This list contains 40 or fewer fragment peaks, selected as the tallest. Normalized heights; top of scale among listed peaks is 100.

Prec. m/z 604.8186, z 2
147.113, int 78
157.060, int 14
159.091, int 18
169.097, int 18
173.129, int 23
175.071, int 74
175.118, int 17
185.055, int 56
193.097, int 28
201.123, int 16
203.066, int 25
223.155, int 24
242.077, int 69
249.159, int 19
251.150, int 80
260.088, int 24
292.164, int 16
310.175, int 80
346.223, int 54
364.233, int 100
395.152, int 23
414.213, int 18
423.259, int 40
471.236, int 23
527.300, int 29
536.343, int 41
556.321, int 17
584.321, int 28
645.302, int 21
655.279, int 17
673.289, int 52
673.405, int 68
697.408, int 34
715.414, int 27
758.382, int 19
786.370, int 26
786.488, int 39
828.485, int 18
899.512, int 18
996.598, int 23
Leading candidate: DSGYLHLLYK
Conf.: almost certain
Molecular formula: C57H85N13O16
Calculated monoisotopic mass: 1207.6237 Da
Bond coverage: 8 of 9
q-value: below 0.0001
Species: Homo sapiens
Measured neutral mass: 1207.623 Da
Order not fixed by the main ion series: D1-S2
Fragment assignments:
147.113 → y(1)
175.071 → a(2)
185.055 → b(2)-H2O
203.066 → b(2)
223.155 → internal LH-CO
242.077 → b(3)-H2O
251.150 → internal LH
260.088 → b(3)
292.164 → y(2)-H2O
310.175 → y(2)
364.233 → internal LHL
414.213 → internal YLH
423.259 → y(3)
471.236 → internal GYLH
536.343 → y(4)
645.302 → a(6)
655.279 → b(6)-H2O
673.289 → b(6)
673.405 → y(5)
758.382 → a(7)
786.370 → b(7)
786.488 → y(6)

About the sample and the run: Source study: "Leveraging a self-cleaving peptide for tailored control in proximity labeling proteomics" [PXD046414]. Sample species: Homo sapiens. Conditions of this sample: material: cells; extract: streptavidin pull-down of biotinylated proteins. The proteins were cleaved with trypsin. Measurements were performed with Q Exactive HF as the instrument. The peak lists were processed by MaxQuant, which moves fragments of known charge to their 1+ m/z.